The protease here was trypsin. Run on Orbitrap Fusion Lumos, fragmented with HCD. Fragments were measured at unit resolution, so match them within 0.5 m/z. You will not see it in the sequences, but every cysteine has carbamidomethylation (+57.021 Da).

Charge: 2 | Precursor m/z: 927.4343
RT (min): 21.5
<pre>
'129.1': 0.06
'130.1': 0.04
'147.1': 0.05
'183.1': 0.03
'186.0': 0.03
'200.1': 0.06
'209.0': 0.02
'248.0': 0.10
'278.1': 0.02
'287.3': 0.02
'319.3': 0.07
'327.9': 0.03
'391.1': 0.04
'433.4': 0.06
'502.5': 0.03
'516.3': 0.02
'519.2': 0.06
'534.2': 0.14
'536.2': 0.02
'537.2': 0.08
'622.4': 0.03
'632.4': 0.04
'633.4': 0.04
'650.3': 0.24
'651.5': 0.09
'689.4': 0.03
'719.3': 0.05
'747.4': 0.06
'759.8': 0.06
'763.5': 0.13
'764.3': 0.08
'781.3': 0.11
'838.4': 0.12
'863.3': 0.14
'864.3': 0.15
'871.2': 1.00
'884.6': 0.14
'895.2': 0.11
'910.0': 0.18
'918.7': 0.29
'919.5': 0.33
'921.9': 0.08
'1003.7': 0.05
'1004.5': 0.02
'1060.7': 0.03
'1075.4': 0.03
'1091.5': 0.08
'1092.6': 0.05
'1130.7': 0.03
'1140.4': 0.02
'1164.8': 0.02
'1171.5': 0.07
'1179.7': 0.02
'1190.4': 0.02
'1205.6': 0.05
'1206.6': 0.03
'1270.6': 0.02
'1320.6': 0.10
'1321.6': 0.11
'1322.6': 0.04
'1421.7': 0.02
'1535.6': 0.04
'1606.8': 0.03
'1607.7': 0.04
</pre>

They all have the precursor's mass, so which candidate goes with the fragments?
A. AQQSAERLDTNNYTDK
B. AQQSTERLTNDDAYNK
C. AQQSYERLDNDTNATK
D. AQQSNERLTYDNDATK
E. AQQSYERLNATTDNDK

AQQSYERLDNDTNATK (C). Count the b and y ions that match: 5 for A, 6 for B, 15 for C, 8 for D and 6 for E.

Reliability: 99%
Interpreted peaks: 147.1 = y1 | 248.0 = y2 | 319.3 = y3 | 433.4 = y4 | 534.2 = y5 | 763.5 = y7 | 200.1 = b2 | 863.3 = b7 | 1091.5 = b9 | 1205.6 = b10 | 1320.6 = b11 | 1535.6 = b13 | 1606.8 = b14 | 129.1 = y1-H2O | 516.3 = y5-H2O | 1130.7 = y10-NH3 | 183.1 = b2-NH3 | 689.4 = b6-H2O | 918.7 = precursor-H2O++ | 764.3 = y7 iso1 | 1092.6 = b9 iso1 | 1206.6 = b10 iso1